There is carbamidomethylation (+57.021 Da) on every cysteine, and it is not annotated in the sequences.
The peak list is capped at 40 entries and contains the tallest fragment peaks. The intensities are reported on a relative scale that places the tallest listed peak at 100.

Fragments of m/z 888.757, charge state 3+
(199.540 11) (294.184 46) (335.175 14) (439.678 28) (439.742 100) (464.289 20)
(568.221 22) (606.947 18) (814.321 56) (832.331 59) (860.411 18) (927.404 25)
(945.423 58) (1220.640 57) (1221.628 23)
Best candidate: [Acetyl]-VECHYTLPPGTM[Oxidation]PSASDWIGIFK 25%; else [Acetyl]-VECHYTLPP[Oxidation]GTMPSASDWIGIFK 10%; else anything else 65%
The doubt is over which residue is modified.
Neutral mass: 2663.249 Da
Identified fragments (best match):
  439.742 y7^2
  832.331 b6
  945.423 b7
  1220.640 y11
  814.321 b6-H2O
  294.184 y2
  927.404 b7-H2O
  568.221 b4
  464.289 y4
  860.411 y16^2

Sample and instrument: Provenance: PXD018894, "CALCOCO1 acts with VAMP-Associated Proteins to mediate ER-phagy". Taxon: Homo sapiens. The sample: strain: Flp-In T-REx HEK293; material: cell lysate; genotype: stable expression of EGFP-CALCOCO1; treatment: bait: EGFP-CALCOCO1; extract: GFP immunoprecipitate. Protease used: trypsin. Run on Q Exactive, fragmented with HCD.